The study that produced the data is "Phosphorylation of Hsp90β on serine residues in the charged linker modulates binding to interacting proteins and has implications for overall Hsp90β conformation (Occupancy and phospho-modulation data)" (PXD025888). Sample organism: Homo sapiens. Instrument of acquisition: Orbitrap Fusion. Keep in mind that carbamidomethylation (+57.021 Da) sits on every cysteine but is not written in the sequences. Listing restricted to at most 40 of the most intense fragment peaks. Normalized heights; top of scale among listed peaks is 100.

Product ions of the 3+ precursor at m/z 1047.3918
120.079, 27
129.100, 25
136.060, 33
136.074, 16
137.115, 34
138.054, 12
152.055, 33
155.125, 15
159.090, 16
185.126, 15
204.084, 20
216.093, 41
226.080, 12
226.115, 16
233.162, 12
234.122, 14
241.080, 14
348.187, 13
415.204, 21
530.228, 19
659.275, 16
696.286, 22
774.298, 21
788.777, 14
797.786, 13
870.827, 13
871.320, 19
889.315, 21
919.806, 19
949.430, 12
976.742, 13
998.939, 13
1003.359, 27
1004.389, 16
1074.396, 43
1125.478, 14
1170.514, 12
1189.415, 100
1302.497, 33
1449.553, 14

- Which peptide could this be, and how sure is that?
  SQLDDHPES[+79.9663]DDEENFIDANDDEDMEK[+8.0142] (99%)

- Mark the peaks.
  1189.415 → y10
1074.396 → y9
216.093 → b2
137.115 → y1-H2O
1302.497 → y11
120.079 → imm(F)
1003.359 → y8
696.286 → b6
415.204 → y3
889.315 → y7
774.298 → y6
871.320 → y7-H2O
530.228 → y4
919.806 → b15 2+
659.275 → y5
155.125 → y1
1449.553 → y12
870.827 → b15-H3PO4 2+